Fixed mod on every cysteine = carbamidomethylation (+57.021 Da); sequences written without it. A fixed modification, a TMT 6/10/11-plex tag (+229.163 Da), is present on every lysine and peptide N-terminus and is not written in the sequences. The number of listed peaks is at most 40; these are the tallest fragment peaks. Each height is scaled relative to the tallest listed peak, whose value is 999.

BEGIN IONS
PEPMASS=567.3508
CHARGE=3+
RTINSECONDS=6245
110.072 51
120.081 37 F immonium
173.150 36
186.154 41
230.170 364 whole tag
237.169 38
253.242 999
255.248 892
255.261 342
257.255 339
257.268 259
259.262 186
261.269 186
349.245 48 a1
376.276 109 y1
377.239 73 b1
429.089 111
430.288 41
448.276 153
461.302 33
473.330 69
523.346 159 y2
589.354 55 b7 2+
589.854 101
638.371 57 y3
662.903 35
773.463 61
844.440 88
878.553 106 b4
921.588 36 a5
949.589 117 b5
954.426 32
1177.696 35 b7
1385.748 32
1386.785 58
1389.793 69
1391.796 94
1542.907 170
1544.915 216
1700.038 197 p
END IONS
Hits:
#1 FKGSAIDFK | 90%
Chemical formula: C72[13C]12H133N14[15N]3O19; Matched intensity: 23%; Backbone bonds with an ion: 6 of 8; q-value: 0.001

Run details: organism=Cyprinodon variegatus. The study asks how the synthetic estrogen ethinyl estradiol changes the liver proteome of adult male sheepshead minnow. Fish were exposed to 100 ng/L ethinyl estradiol or a DMSO solvent control for 7 days. Five pools per treatment, each of three fish, were labelled in one TMT10-plex set and split into 8 fractions. The proteins had been digested by trypsin. Recorded on LTQ Orbitrap Elite.